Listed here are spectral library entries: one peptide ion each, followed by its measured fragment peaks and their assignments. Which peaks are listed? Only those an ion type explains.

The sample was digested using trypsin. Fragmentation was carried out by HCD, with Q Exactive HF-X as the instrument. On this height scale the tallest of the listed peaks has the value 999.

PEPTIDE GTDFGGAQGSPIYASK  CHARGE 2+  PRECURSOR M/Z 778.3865
120.083 : 509 [immonium F]
129.104 : 182 [y(1)-H2O]
130.088 : 102 [y(1)-NH3]
136.078 : 174 [immonium Y]
141.068 : 204 [b(2)-H2O]
147.115 : 250 [y(1)]
159.079 : 124 [b(2)]
205.100 : 84 [FG internal]
216.138 : 74 [y(2)-H2O]
234.149 : 527 [y(2)]
256.096 : 650 [b(3)-H2O]
263.107 : 70 [DF internal]
274.107 : 596 [b(3)]
305.188 : 464 [y(3)]
320.130 : 71 [DFG internal]
377.150 : 92 [DFGG internal]
393.182 : 275 [a(4)]
403.170 : 91 [b(4)-H2O]
421.177 : 89 [b(4)]
460.191 : 116 [b(5)-H2O]
468.253 : 605 [y(4)]
478.200 : 118 [b(5)]
517.211 : 84 [b(6)-H2O]
535.226 : 106 [b(6)]
588.250 : 266 [b(7)-H2O]
606.261 : 176 [b(7)]
641.834 : 80 [y(13)^2+]
678.392 : 690 [y(6)]
716.313 : 117 [b(8)-H2O]
734.316 : 76 [b(8)]
765.426 : 251 [y(7)]
769.387 : 190 [prec-H2O^2+]
804.443 : 87 [y(8)-H2O]
822.448 : 999 [y(8)]
932.497 : 90 [y(9)-H2O]
933.484 : 369 [y(9)-NH3]
950.509 : 459 [y(9)]
1021.546 : 289 [y(10)]
1078.568 : 508 [y(11)]
1135.589 : 872 [y(12)]
1282.664 : 78 [y(13)]
Posterior probability: 99%

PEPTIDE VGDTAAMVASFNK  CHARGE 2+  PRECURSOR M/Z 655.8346
129.104 : 709 [a(2)]
130.088 : 194 [y(1)-NH3]
147.115 : 566 [y(1)]
157.099 : 396 [b(2)]
244.133 : 227 [a(3)]
261.160 : 363 [y(2)]
272.128 : 468 [b(3)]
345.145 : 220 [GDTA internal]
408.232 : 242 [y(3)]
495.264 : 497 [y(4)]
566.302 : 647 [y(5)]
665.371 : 579 [y(6)]
796.415 : 613 [y(7)]
850.432 : 170 [y(8)-NH3]
867.451 : 999 [y(8)]
938.489 : 513 [y(9)]
1039.541 : 177 [y(10)]
1211.590 : 292 [y(12)]
Posterior probability: 99%

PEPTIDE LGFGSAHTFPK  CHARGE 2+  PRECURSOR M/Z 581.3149
110.073 : 189 [immonium H]
120.083 : 999 [immonium F]
129.104 : 359 [y(1)-H2O]
130.088 : 374 [y(1)-NH3]
143.120 : 141 [a(2)]
147.115 : 460 [y(1)]
171.115 : 214 [b(2)]
226.158 : 96 [y(2)-H2O]
244.169 : 458 [y(2)]
391.241 : 128 [y(3)]
422.726 : 164 [y(8)^2+]
492.289 : 105 [y(4)]
496.260 : 293 [y(9)^2+]
524.772 : 317 [y(10)^2+]
629.354 : 127 [y(5)]
700.389 : 122 [y(6)]
787.426 : 144 [y(7)]
844.443 : 506 [y(8)]
991.505 : 131 [y(9)]
1048.535 : 221 [y(10)]
Posterior probability: 99%